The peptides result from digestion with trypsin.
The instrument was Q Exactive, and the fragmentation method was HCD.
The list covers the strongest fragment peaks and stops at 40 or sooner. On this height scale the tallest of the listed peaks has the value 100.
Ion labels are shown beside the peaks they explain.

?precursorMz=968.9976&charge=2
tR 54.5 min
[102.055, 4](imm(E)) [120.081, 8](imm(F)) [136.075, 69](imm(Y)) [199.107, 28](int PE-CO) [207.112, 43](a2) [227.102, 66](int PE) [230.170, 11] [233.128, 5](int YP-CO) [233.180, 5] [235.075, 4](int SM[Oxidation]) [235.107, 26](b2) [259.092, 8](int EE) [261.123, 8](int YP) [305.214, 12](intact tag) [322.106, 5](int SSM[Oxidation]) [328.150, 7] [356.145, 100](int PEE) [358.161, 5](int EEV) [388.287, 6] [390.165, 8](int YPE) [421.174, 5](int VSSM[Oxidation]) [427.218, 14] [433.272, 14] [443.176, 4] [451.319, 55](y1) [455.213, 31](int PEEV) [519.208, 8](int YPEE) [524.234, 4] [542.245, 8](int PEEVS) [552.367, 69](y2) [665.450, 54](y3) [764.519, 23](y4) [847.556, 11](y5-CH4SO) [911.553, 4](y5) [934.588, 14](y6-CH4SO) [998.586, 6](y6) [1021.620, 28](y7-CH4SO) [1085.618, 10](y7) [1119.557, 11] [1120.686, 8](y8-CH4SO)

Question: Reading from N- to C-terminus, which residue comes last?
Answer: Lysine, K.

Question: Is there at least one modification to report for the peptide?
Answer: Yes, it bears oxidation on M10 and a TMTpro tag on K14.

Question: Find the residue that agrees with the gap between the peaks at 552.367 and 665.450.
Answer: The two peaks differ by 113.083; this matches leucine or isoleucine (L/I), residue mass 113.084.

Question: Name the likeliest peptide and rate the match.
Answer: SFYPEEVSSM[Oxidation]VLTK[TMTpro] (confidence 99%)

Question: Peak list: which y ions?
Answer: y1, y2, y3, y4, y5, y6 and y7.